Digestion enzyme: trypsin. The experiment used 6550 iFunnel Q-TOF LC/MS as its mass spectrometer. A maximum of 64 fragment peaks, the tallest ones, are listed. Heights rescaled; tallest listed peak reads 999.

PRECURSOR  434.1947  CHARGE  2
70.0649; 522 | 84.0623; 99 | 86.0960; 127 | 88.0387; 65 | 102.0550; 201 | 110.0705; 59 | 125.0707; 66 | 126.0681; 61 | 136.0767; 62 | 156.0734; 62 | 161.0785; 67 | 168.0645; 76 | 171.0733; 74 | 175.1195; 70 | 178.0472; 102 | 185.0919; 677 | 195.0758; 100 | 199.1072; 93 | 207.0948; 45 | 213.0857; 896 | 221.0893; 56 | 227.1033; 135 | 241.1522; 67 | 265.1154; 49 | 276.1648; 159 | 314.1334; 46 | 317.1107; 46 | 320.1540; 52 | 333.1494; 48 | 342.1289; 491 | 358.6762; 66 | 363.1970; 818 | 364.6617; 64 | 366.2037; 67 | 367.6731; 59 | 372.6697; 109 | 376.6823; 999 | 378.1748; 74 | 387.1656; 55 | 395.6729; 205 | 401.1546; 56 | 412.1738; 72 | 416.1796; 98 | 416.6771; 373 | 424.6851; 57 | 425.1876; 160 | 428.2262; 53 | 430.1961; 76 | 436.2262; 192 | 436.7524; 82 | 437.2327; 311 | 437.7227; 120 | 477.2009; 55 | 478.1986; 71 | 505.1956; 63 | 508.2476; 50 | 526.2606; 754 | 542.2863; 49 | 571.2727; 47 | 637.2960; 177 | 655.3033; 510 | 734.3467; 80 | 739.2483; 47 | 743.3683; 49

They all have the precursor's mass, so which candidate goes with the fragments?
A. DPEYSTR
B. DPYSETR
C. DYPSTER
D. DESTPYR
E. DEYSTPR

Result: A, DPEYSTR.

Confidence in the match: confident, 99%
Marked peaks: 376.6823 (y6++), 213.0857 (b2), 363.1970 (y3), 526.2606 (y4), 185.0919 (a2), 70.0649 (imm P), 655.3033 (y5), 342.1289 (b3), 102.0550 (imm E), 637.2960 (y5-H2O), 425.1876 (prec-H2O++), 276.1648 (y2), 227.1033 (int. PE), 195.0758 (b2-H2O), 199.1072 (int. PE-CO), 734.3467 (y6-H2O), 175.1195 (y1), 88.0387 (a1), 505.1956 (b4), 136.0767 (imm Y), 367.6731 (y6-H2O++), 477.2009 (a4), 508.2476 (y4-H2O), 314.1334 (a3)